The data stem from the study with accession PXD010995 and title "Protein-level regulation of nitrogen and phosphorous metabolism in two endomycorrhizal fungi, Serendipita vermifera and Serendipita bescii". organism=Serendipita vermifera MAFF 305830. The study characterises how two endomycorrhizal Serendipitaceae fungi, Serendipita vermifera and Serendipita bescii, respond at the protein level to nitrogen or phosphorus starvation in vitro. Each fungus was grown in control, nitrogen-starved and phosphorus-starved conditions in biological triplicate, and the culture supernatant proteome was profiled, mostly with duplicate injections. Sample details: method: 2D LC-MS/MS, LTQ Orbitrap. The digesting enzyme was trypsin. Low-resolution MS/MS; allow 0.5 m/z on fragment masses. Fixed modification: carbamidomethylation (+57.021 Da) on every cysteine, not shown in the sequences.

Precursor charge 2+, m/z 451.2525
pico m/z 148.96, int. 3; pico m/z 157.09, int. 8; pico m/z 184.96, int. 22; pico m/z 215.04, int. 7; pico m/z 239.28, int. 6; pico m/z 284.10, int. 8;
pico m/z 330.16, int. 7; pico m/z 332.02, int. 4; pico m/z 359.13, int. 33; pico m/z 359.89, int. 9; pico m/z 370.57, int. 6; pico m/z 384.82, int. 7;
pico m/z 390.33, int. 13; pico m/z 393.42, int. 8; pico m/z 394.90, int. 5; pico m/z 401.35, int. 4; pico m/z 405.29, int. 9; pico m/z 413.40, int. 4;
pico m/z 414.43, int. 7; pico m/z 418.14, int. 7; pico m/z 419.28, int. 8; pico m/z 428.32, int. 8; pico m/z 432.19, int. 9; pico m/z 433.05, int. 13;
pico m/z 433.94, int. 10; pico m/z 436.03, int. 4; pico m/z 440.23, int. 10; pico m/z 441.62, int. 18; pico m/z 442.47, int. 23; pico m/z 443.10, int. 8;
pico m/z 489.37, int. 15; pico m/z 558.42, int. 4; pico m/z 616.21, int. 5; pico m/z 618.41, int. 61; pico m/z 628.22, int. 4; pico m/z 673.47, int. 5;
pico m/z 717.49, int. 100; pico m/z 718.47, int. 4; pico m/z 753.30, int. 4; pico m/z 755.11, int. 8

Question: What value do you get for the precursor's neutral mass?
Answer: The m/z less the proton mass (1.00728), all multiplied by 2, is 900.490 Da.

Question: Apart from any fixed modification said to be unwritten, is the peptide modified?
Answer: No reportable modification.

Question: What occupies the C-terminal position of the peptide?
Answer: Lysine (K)

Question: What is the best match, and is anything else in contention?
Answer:
* ALVEENVK | high, 98%

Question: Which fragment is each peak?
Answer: a2+ at 157.09, b2+ at 184.96, b3+ at 284.10, y6++ at 359.13, precursor-H2O++ at 442.47, y4+ at 489.37, y5+ at 618.41, a6+ at 628.22, y6+ at 717.49, y6+ isotope at 718.47, b7+ at 755.11

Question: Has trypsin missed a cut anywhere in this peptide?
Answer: Zero.

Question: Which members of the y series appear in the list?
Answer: y4, y5 and y6.